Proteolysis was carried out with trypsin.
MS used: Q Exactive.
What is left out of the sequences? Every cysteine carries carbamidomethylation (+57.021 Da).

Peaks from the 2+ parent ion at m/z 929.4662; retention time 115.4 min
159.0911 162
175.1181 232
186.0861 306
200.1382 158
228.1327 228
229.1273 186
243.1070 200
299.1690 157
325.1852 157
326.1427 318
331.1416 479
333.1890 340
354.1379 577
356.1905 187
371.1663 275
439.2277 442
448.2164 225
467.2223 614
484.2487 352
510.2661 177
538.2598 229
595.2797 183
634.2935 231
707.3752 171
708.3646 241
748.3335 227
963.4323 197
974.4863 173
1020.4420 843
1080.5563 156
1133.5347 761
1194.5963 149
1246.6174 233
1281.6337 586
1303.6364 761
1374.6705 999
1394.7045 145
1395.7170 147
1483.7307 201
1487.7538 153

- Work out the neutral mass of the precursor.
  1856.918 Da, from (m/z − 1.00728) × 2.

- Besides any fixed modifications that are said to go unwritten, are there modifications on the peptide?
  No, none to report.

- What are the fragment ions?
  [(333.19, "y2 +WK"), (448.22, "y3 +D"), (634.29, "y4 +W"), (748.33, "y5 +N"), (963.43, "y7 +SQ"), (1020.44, "y8 +G"), (1133.53, "y9 +L"), (1246.62, "y10 +I"), (1303.64, "y11 +G"), (1374.67, "y12 +A"), (1487.75, "y13 +I"), (186.09, "b3 +GAG"), (371.17, "b5 +AN"), (484.25, "b6 +I"), (354.14, "b5-17"), (467.22, "b6-17"), (538.26, "b7-17"), (595.28, "b8-17"), (707.38, "b9-18"), (708.36, "b9-17"), (200.14, "NI-28 internal"), (228.13, "NI internal"), (243.11, "QN internal"), (299.17, "ANI internal"), (356.19, "GANI internal"), (159.09, "Imm-W")]

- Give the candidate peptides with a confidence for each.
  GAGANIAGILGSQNWDWK
Confidence: 0.99

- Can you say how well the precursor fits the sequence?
  From the calculated m/z, 929.4657, an error of +0.5 ppm follows.

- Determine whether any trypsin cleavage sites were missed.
  It has none.

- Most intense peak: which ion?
  That's y12 at m/z 1374.6705, in other words the last 12 residues (AGILGSQNWDWK), charge 1+.

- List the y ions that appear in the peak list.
  y2, y3, y4, y5, y7, y8, y9, y10, y11, y12 and y13.